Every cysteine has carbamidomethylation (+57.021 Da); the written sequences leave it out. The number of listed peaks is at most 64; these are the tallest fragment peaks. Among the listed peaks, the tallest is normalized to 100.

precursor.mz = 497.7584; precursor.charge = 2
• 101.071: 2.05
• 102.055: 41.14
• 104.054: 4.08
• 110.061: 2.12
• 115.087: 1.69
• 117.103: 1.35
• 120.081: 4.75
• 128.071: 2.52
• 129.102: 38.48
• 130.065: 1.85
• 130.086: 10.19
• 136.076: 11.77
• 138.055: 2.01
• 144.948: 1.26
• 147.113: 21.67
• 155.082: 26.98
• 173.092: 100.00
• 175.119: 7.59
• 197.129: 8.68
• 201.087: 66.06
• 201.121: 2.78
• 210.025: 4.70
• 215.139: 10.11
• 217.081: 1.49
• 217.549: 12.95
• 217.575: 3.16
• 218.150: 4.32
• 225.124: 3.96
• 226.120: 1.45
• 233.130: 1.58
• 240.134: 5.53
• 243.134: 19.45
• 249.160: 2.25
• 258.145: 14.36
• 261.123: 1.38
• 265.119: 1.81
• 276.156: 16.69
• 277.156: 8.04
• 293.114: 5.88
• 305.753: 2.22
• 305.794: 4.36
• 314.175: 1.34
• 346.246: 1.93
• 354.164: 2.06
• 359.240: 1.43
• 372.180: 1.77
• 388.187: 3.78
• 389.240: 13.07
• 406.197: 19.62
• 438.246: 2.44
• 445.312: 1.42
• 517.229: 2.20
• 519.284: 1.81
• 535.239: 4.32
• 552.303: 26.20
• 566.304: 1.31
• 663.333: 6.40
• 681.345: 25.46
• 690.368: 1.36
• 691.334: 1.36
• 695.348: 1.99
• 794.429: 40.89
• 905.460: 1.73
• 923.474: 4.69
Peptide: AEIEYLEK, 99%
Precursor error: +0.4 ppm
Protein: L-selectin (SELL, P14151)
Precursor neutral mass: 993.502 Da
Stretches of unproven order: none
Assigned peaks:
147.113 y1
276.156 y2
389.240 y3
552.303 y4
681.345 y5
794.429 y6
923.474 y7
201.087 b2
314.175 b3
129.102 y1-H2O
130.086 y1-NH3
258.145 y2-H2O
663.333 y5-H2O
905.460 y7-H2O
173.092 a2
215.139 int. EI-CO
225.124 int. EI-H2O
243.134 int. EI
249.160 int. YL-CO
265.119 int. EY-CO
277.156 int. YL
293.114 int. EY
388.187 int. IEY-H2O
406.197 int. IEY
519.284 int. IEYL
535.239 int. EIEY
102.055 immonium E
136.076 immonium Y

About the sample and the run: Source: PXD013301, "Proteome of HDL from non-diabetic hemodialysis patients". The analysed material came from Homo sapiens. Digest: trypsin. Instrument for these spectra: Q Exactive.